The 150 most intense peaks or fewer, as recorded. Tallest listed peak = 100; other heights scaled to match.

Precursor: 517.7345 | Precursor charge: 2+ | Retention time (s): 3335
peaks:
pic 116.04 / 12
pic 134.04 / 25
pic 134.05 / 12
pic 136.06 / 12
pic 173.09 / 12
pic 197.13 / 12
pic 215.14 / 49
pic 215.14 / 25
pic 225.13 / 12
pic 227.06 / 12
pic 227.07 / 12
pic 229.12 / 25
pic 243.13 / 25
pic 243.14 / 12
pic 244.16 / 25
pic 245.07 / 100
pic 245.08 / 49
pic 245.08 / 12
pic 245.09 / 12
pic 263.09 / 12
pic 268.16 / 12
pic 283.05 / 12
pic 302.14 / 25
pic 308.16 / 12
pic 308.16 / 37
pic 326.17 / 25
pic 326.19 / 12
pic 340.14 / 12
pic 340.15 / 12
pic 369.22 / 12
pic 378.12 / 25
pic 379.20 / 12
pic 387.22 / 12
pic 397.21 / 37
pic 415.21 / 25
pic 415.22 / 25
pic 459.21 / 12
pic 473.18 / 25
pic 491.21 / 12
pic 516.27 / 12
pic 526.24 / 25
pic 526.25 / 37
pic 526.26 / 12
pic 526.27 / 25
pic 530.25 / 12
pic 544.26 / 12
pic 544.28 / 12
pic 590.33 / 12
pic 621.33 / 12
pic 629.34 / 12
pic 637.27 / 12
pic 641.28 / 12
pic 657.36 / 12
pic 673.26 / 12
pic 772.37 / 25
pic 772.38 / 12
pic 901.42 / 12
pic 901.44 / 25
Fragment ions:
y1+	134.05
y2+	263.09
y3+	378.12
b2+	243.13
b4+	415.22
b5+	544.26
b6+	657.36
b7+	772.37
b8+	901.42
y1-H2O+	116.04
y2-H2O+	245.08
y4-H2O+	473.18
y6-H2O+	673.26
b3-H2O+	326.17
b4-H2O+	397.21
b5-H2O+	526.25
a2+	215.14
ID: EITAELDED
Assignment confidence: very high
Calculated monoisotopic mass: 1033.4452 Da
Backbone bonds with an ion: 6 of 8
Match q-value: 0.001
Neutral mass: 1033.454 Da

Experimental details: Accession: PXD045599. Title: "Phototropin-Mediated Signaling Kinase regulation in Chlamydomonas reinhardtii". The specimen is from Chlamydomonas reinhardtii. Enzyme used for proteolysis: trypsin. Instrument of acquisition: TripleTOF 5600.